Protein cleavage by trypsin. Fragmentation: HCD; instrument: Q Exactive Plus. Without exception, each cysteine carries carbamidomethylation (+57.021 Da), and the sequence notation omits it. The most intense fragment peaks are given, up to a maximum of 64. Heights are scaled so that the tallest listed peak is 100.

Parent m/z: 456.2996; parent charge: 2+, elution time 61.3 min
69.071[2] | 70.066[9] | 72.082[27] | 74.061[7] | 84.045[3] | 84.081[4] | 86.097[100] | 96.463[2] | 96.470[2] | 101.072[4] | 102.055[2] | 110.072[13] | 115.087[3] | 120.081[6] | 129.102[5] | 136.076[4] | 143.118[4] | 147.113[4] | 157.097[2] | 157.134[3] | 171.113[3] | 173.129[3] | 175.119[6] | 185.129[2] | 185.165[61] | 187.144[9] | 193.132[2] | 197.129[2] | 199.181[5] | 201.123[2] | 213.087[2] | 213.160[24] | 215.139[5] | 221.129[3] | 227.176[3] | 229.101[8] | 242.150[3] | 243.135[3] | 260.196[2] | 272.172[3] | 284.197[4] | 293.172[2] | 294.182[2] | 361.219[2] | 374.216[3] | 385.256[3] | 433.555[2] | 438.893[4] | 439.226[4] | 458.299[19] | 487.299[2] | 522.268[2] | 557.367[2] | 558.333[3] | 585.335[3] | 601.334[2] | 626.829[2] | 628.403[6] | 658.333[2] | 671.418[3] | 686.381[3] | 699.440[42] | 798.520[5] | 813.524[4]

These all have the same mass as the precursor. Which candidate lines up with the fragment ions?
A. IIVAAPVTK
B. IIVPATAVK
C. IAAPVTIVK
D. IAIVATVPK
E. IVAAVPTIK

E, sequence IVAAVPTIK.

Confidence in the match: 99%
Peaks accounted for:
  86.097 immonium L/I
  185.165 a2
  699.440 y7
  72.082 immonium V
  213.160 b2
  458.299 y4
  70.066 immonium P
  187.144 int TI-28
  74.061 immonium T
  628.403 y6
  215.139 int TI
  129.102 y1-18
  143.118 int VA-28
  147.113 y1
  284.197 b3
  84.081 immonium K-17
  171.113 int VA
  242.150 int VAA
  197.129 int VP
  557.367 y5
  260.196 y2